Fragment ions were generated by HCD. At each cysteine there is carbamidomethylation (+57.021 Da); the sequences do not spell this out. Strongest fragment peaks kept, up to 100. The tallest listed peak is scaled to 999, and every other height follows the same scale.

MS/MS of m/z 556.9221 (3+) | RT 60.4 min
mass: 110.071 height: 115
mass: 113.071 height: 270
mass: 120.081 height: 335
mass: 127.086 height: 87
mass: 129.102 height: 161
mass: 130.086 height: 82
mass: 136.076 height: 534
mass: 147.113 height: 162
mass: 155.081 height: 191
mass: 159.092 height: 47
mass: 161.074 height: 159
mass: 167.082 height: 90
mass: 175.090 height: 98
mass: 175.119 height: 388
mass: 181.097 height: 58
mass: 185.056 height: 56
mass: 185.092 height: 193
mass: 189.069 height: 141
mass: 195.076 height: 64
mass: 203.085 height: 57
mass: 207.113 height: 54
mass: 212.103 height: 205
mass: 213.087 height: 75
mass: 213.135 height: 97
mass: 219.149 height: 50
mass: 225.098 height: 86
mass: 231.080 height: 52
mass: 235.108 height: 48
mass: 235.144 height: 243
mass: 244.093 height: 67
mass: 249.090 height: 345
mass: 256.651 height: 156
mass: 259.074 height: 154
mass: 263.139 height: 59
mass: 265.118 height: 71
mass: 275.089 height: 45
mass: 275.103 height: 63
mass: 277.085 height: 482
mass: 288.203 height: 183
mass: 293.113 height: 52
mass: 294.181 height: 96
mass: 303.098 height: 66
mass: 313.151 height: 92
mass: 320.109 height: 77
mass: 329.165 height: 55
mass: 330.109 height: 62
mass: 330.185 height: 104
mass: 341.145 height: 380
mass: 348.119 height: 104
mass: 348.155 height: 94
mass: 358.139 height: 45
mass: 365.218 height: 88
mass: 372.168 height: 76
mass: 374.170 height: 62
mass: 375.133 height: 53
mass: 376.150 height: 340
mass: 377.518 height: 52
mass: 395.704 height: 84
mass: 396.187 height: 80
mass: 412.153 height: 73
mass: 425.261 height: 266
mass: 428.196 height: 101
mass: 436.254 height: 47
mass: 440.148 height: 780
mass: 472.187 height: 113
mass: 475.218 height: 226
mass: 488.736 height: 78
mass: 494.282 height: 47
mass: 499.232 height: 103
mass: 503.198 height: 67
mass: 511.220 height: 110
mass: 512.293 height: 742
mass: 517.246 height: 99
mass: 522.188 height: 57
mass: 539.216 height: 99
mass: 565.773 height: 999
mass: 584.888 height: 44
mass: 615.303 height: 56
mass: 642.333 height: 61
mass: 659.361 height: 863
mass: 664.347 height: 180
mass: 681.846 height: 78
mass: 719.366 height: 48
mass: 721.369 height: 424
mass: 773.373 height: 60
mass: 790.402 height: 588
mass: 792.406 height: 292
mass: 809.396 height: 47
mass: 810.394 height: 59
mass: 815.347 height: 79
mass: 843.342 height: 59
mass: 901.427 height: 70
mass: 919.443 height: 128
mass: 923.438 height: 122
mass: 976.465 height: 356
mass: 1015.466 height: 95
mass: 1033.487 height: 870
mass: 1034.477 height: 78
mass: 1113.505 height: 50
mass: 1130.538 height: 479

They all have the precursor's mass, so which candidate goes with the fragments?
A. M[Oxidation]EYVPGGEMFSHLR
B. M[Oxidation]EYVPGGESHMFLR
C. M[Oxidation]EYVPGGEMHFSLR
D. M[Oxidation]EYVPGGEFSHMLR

Answer: A (M[Oxidation]EYVPGGEMFSHLR). How many b and y ions does each candidate match? 21 for A, 15 for B, 17 for C and 15 for D.

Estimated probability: 99%
Assigned peaks: 110.071 -> H immonium; 120.081 -> F immonium; 127.086 -> int(PG-CO); 136.076 -> Y immonium; 155.081 -> int(PG); 175.119 -> y1; 207.113 -> int(FS-CO); 212.103 -> int(PGG); 213.087 -> b2-CH4SO; 213.135 -> y3++; 225.098 -> int(SH); 235.108 -> int(FS); 235.144 -> int(YV-CO); 244.093 -> int(GGE); 249.090 -> a2; 256.651 -> y4++; 259.074 -> b2-H2O; 263.139 -> int(YV); 265.118 -> int(EY-CO); 275.103 -> int(EY-H2O); 277.085 -> b2; 288.203 -> y2; 293.113 -> int(EY); 330.185 -> y5++; 341.145 -> int(PGGE); 372.168 -> int(FSH); 375.133 -> int(GGEM); 376.150 -> b3-CH4SO; 395.704 -> y6++; 412.153 -> a3; 425.261 -> y3; 440.148 -> b3; 472.187 -> int(PGGEM); 475.218 -> b4-CH4SO; 488.736 -> y8++; 494.282 -> y4-H2O; 511.220 -> a4; 512.293 -> y4; 517.246 -> y9++; 539.216 -> b4; 565.773 -> y10++; 615.303 -> y11++; 642.333 -> y5-NH3; 659.361 -> y5; 773.373 -> y6-NH3; 790.402 -> y6; 901.427 -> y7-H2O; 919.443 -> y7; 976.465 -> y8; 1015.466 -> y9-H2O; 1033.487 -> y9; 1113.505 -> y10-NH3; 1130.538 -> y10